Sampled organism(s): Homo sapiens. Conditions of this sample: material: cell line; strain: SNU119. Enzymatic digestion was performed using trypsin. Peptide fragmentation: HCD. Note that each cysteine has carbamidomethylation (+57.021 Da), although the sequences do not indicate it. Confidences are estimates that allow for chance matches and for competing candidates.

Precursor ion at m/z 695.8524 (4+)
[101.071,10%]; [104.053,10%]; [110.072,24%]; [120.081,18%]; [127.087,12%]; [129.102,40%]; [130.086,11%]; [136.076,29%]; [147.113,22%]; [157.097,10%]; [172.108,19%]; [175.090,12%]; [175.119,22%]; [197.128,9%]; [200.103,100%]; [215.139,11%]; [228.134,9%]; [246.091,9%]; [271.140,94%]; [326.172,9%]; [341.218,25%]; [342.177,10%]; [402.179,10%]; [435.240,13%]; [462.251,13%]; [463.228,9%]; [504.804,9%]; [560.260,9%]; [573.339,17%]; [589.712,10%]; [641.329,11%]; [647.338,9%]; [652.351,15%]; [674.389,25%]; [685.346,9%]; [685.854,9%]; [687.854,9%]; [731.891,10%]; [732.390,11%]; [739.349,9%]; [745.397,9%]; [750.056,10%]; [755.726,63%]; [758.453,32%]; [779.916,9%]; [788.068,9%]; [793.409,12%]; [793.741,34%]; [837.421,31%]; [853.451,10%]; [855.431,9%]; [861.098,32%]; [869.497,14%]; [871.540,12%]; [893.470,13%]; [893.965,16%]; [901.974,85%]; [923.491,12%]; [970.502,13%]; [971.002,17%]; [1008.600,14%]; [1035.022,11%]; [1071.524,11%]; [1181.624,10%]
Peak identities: y1 175.119, y5 573.339, y7 758.453, y8 871.540, y9 1008.600, y9++ 504.804, y15++ 779.916, y16++ 853.451, y17++ 901.974, y18++ 970.502, y18+++ 647.338, y19++ 1035.022, y21+++ 755.726, y22+++ 793.741, y23+++ 837.421, y24+++ 861.098, b2 200.103, b3 271.140, b4 402.179, y17-NH3++ 893.470, a2 172.108, internal PV 197.128, internal TI 215.139, internal MN 246.091, internal PVE 326.172, internal PVEH 463.228, imm. Q 101.071, imm. M 104.053, imm. H 110.072, imm. F 120.081, y17-NH3++ isotope 893.965, y18++ isotope 971.002
Interpretation: [+43.0058]-GVAMNPVEHPFGGGNHQHIGKPSTIR
Chance of being right: 99%
Next best: none found
Chemical formula: C120H186N40O35S
Monoisotopic mass: 2779.3725 Da
Error: +2.9 ppm
Matched intensity: 64%
Bonds covered: 14 of 25
Protein: Large ribosomal subunit protein uL2 (RPL8, P62917)
Position in protein: 201-226
Species: Homo sapiens